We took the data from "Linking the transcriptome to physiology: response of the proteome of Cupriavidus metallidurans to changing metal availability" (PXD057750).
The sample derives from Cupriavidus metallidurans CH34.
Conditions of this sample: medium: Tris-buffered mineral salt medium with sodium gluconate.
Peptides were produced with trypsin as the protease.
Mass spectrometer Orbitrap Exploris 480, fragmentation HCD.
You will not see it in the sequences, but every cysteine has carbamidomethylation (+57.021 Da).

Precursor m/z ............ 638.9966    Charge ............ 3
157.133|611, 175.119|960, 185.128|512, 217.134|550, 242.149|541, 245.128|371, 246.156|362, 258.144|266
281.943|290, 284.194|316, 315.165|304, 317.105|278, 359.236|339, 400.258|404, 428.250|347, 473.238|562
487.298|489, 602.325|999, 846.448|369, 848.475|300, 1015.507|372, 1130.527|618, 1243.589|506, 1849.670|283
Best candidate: LASGVPFLDH[Oxidation]M[Oxidation]LDQIAR [75%]; another sequence or form [25%]
Precursor neutral mass: 1913.968 Da
Marked peaks: y1+ 175.119 | y2+ 246.156 | y3+ 359.236 | y4+ 487.298 | y5+ 602.325 | y8+ 1015.507 | y9+ 1130.527 | b2+ 185.128 | b5+ 428.250 | a2+ 157.133 | a5+ 400.258 | int. PF-CO 217.134 | int. QI 242.149 | int. PF 245.128 | int. ASGV 315.165 | int. PFLD 473.238